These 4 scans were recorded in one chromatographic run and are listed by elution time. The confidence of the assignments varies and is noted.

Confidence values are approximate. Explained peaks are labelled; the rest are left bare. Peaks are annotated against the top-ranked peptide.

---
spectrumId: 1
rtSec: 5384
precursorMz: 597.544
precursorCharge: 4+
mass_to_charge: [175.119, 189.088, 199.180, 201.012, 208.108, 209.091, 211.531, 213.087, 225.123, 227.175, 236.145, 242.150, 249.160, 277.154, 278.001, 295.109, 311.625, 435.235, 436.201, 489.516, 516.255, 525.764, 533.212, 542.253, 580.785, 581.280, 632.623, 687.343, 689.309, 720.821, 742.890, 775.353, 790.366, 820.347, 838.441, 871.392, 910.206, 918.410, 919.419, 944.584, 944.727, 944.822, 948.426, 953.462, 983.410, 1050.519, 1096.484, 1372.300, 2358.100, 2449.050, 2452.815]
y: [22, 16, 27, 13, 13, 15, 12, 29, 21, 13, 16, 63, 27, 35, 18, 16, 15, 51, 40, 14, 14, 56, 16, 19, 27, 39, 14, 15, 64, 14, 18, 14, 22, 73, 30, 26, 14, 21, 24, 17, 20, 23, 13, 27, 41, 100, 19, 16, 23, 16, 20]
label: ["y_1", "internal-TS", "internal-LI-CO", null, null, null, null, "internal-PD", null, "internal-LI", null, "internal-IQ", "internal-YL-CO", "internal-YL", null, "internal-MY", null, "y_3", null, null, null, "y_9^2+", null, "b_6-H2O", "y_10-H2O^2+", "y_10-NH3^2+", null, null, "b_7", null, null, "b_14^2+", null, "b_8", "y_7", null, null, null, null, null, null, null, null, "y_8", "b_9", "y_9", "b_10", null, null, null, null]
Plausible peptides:
- KGGETSEMYLIQPDTSSKPYR, fairly confident, 90%
Elemental formula: C103H163N27O36S; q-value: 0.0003; From protein: Fibrinogen beta chain (Fgb, P14480); Measured neutral mass: 2386.147 Da; Order not shown by the fragments: K1-E7, I11-Q12, T15-K18, P19-Y20

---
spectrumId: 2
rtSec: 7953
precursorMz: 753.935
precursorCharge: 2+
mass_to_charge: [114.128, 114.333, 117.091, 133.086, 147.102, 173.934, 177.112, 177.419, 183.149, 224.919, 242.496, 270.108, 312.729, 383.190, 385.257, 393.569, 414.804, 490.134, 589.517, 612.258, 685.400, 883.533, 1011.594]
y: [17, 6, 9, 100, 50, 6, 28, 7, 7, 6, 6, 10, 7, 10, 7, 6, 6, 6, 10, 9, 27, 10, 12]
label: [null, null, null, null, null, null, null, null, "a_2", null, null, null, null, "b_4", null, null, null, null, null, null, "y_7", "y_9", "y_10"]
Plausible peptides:
- LPGDIQVVPIGVGSR, fairly confident, 90%
Elemental formula: C67H115N19O20; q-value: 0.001; Measured neutral mass: 1505.855 Da; Order not shown by the fragments: L1-D4, P9-R15

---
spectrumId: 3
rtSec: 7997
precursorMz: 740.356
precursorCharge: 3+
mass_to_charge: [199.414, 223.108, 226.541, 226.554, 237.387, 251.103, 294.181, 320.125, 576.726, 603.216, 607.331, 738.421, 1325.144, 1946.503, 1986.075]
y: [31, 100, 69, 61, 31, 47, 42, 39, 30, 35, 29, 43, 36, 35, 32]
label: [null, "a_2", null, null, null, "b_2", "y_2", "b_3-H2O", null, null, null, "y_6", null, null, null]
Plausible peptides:
- YSSYQNFQTPQHPSFLFK, tentative, 60%
Measured neutral mass: 2218.046 Da

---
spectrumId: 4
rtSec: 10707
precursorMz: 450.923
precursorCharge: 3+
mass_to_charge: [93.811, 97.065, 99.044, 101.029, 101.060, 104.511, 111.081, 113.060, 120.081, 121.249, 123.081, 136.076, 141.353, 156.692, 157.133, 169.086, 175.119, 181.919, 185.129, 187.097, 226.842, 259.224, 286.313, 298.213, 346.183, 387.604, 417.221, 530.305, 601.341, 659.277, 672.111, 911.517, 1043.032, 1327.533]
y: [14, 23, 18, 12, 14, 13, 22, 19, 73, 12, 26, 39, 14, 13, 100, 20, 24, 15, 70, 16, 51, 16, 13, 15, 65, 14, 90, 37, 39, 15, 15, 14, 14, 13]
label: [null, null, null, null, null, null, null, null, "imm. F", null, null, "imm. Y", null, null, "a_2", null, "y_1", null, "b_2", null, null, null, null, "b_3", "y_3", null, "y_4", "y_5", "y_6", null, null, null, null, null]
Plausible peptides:
- ALLAYAFALAGNR, confident, 99%
Elemental formula: C63H99N17O16; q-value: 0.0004; Measured neutral mass: 1349.747 Da; Order not shown by the fragments: A1-L2, A4-F7, G11-N12

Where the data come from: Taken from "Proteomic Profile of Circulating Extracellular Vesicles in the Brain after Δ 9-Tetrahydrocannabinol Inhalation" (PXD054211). Species of origin: Rattus norvegicus. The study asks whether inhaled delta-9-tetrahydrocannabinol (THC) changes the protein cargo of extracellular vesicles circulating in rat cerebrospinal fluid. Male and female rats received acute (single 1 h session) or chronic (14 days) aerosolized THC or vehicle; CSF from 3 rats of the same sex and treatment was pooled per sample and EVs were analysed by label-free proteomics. CSF EVs isolated by size-exclusion columns, lysed in RIPA, chloroform/methanol precipitated, reduced, alkylated, trypsin digested, C18 desalted; nanoLC-MS/MS on Q Exactive HF-X with HCD, label-free quantitation, triplicate injections. Sample details: strain: Wistar; material: cerebrospinal fluid extracellular vesicles; extract: size-exclusion EV isolation, RIPA lysis, tryptic digest. The proteins had been digested by trypsin. The instrument was Q Exactive HF-X.